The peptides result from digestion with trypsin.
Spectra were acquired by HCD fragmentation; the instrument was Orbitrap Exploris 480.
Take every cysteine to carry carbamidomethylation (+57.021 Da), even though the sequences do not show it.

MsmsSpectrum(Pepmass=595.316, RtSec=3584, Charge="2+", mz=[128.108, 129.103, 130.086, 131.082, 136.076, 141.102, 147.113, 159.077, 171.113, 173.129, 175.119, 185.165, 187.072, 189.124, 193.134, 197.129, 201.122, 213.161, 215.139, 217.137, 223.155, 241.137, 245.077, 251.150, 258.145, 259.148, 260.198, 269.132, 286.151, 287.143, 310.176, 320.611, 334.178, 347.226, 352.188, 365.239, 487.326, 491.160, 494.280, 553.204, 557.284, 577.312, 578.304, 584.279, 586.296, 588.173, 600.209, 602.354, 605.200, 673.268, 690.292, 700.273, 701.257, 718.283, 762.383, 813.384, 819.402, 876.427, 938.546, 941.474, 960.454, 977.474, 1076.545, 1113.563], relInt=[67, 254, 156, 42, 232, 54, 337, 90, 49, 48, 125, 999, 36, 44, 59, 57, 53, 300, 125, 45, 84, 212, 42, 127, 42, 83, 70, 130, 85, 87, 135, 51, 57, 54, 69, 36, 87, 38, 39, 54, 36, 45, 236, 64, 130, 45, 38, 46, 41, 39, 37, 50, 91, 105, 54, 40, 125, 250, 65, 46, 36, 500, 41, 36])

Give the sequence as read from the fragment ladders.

For the precursor at m/z 595.316 in charge state 2+, the neutral mass is 1188.617 Da.

y series, C-terminal end first, starting from the mass of water plus a proton (19.018):
y1 147.113: +128.095 = K
y2 260.198: +113.085 = L/I
y4 487.326: +227.128 = possibly A + R, or L/I + N, or Q + V (order not shown)
y5 602.354: +115.028 = D
y6 762.383: +160.029 = C(+57.02)
y7 819.402: +57.019 = G
y8 876.427: +57.025 = G
y9 977.474: +101.047 = T
y10 1076.545: +99.071 = V
Intact peptide (MH+) less the final y ion: 113.08 = L/I

So far the sequence reads LVTGGCD[227.128]LK, with masses in place of the unread parts. L is written for L/I.

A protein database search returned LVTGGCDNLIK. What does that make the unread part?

- NL: calculated 227.127, observed 227.128
Total: 1188.617 Da calculated, 1188.617 Da from the precursor.

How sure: 0.99
Peak labels: a2 185.165, y9 977.474, y1 147.113, b2 213.161, y1-H2O 129.103, y8 876.427, y1-NH3 130.086, y7 819.402, int. TG 159.077, y4 487.326, y2 260.198, y6 762.383, int. VT 201.122, int. VT-CO 173.129, y5 602.354, int. TG-CO 131.082, int. VTG 258.145, y10 1076.545, y9-NH3 960.454